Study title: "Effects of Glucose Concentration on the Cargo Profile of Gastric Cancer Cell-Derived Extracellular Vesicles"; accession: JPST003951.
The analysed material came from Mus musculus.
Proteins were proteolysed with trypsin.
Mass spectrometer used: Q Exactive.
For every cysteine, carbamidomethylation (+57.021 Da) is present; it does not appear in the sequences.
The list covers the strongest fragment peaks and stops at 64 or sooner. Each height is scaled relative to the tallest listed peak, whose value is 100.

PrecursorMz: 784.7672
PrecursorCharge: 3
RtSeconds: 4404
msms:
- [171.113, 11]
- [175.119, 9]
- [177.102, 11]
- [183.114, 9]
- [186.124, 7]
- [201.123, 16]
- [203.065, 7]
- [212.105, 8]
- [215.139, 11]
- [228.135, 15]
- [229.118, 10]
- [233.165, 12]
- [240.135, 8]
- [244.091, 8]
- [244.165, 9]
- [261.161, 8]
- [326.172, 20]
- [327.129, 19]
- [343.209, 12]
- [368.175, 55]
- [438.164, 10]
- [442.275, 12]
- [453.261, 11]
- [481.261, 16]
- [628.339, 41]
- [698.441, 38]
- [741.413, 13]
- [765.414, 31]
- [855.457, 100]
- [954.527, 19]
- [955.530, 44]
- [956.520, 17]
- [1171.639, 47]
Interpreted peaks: y6 at 698.441 | y10 at 1171.639 | b3 at 368.175 | b4 at 481.261 | b6 at 741.413 | b7 at 855.457 | b8 at 954.527 | internal-LD-CO at 201.123 | internal-PN at 212.105 | internal-LN at 228.135 | internal-LD at 229.118 | internal-IF-CO at 233.165 | internal-IF at 261.161 | internal-PLD at 326.172 | internal-PND at 327.129
Assignment: MVHIFLNVVQPNDFPLDLIK - 90%
Chemical formula: C111H174N26O28S
Monoisotopic mass: 2351.2712 Da
Precursor error: +3.7 ppm
Cleavages seen: 7 of 19
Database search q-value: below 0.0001
From protein: Prominin 1 (Prom1, G5E8G5)
Protein positions: 58-77
Neutral mass: 2351.280 Da